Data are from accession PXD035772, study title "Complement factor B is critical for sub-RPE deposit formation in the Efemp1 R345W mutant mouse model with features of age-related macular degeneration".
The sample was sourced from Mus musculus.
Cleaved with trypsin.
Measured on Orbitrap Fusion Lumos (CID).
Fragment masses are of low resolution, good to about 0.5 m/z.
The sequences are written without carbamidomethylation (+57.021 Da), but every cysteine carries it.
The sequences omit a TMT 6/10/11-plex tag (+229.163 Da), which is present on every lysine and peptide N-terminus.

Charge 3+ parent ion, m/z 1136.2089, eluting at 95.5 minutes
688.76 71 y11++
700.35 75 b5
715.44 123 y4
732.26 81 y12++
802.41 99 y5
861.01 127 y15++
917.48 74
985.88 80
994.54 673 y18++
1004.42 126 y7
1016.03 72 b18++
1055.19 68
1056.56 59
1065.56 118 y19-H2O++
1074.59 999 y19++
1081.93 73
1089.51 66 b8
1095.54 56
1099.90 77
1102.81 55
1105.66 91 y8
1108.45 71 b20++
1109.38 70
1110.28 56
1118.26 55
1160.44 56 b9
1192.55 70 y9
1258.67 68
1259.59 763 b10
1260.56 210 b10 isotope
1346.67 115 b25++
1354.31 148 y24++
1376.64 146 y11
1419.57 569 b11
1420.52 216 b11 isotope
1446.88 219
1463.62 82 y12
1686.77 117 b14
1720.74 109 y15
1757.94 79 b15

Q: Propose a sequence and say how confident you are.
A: NADAVNQM(ox)AVCPGIAADSPSSTSDSPQNK
Probability: 0.99

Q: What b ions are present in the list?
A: b5, b8, b9, b10, b11, b14, b15, b18, b20 and b25.

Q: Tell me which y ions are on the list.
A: y4, y5, y7, y8, y9, y11, y12, y15, y18, y19 and y24.